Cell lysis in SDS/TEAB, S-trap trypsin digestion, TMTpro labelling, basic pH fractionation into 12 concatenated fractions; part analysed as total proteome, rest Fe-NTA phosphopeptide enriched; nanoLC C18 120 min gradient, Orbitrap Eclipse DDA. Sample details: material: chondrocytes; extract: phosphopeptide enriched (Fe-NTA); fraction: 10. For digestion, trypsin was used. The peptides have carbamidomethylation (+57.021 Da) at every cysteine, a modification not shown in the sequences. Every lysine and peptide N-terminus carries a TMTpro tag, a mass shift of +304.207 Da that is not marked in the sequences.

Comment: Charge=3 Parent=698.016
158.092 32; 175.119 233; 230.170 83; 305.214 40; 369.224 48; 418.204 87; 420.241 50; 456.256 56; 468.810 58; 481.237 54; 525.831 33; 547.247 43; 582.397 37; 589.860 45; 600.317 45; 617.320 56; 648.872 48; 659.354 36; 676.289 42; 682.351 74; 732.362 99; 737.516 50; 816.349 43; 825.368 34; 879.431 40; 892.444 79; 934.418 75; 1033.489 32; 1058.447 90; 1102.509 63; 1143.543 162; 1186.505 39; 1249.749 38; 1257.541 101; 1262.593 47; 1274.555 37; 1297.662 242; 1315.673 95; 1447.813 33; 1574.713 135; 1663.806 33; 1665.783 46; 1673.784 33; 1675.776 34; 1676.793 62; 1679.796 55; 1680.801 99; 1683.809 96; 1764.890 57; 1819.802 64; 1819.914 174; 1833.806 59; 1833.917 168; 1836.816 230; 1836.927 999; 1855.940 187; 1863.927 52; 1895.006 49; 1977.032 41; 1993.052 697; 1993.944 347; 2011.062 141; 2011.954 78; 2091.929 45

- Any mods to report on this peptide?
  Yes, it bears phosphorylation on S8.

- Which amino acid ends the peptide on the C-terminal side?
  The residue is arginine (R).

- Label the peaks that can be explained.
  y1-NH3 (158.092) | y1 (175.119) | whole tag (305.214) | y4 (418.204) | b3^2 (468.810) | b5^2 (525.831) | y5 (547.247) | b6^2 (589.860) | y6 (676.289) | b1 (737.516) | y8-H3PO4 (816.349) | y11-H3PO4 (1058.447) | y12-H3PO4 (1186.505) | b7 (1249.749) | y13-H3PO4 (1257.541) | b9-H3PO4 (1447.813)

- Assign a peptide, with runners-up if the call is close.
  KAQGGQAS[Phospho]EEGADR
Assignment confidence: confident, 99%

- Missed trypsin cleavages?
  Uncut after K1; total 1.

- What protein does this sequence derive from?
  Cell growth-regulating nucleolar protein (Lyar, Q08288), residues 246 to 259.

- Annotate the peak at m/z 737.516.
  m/z: 737.516 | Ion: b1 | Description: the first residue (K), charge 1+

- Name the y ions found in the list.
  y1, y4, y5 and y6.